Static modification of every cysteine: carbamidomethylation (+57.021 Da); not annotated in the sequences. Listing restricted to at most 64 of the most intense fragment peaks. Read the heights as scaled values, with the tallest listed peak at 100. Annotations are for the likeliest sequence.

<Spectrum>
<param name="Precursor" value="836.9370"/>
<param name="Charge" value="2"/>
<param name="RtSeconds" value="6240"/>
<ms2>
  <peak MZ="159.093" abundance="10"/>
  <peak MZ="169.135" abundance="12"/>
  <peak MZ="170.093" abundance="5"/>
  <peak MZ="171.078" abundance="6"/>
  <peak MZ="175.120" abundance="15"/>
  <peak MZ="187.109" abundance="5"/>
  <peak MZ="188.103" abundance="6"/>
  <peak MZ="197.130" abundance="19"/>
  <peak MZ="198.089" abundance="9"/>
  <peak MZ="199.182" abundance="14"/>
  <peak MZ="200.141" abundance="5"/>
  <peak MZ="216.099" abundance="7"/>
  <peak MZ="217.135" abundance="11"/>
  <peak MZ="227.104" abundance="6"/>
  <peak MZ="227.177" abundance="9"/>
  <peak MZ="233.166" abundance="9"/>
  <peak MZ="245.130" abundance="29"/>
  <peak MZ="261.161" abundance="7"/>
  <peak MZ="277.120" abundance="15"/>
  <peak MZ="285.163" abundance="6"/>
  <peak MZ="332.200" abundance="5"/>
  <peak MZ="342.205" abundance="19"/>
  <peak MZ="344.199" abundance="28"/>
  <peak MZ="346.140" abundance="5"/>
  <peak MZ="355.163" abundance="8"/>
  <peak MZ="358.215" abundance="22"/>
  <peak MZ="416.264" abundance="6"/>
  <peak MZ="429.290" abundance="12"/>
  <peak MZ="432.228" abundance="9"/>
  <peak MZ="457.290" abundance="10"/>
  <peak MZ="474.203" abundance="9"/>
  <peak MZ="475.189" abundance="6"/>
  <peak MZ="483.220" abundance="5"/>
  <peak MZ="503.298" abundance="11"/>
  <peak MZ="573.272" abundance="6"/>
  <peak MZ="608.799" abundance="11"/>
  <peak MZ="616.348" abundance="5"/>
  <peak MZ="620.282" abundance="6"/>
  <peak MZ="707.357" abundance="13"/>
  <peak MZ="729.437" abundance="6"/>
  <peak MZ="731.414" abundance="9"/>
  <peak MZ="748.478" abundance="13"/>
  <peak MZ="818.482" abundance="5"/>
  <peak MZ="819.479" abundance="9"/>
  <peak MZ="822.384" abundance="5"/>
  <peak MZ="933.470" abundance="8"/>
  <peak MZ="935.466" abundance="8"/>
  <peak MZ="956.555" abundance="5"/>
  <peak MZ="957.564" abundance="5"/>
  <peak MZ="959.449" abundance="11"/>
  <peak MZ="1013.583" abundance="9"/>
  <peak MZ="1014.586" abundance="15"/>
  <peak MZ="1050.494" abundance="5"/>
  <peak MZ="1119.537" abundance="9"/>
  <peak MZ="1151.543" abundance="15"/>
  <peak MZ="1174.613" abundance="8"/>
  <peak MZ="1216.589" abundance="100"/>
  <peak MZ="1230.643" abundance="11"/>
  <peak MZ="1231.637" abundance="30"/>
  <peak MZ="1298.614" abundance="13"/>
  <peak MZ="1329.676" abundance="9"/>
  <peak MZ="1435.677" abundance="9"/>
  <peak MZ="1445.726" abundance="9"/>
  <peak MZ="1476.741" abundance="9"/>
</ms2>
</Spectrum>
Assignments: 175.120 [y_1], 503.298 [y_4], 731.414 [y_6], 933.470 [y_8], 1119.537 [y_10], 1216.589 [y_11], 608.799 [y_11++], 1329.676 [y_12], 1476.741 [y_13], 197.130 [b_2], 344.199 [b_3], 457.290 [b_4], 358.215 [y_3-NH3], 169.135 [a_2], 429.290 [a_4]
Interpretation: VPFLPGESDLDQLSR [99%]
Mods: none | Formula: C74H117N19O25 | Monoisotopic mass: 1671.8468 Da | Precursor mass error: +7.6 ppm | Share of listed intensity explained: 38% | Cleavages seen: 8 of 14 | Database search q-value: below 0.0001 | Species: Bombyx mori

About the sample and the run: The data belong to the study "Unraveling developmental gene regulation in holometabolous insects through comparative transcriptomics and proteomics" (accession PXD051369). Sample organism: Bombyx mori. Recorded for this sample: material: whole animal; time: egg, freshly laid (white); stage: egg. Protease for the digest: trypsin. Mass spectrometer Orbitrap Exploris 480, fragmentation HCD.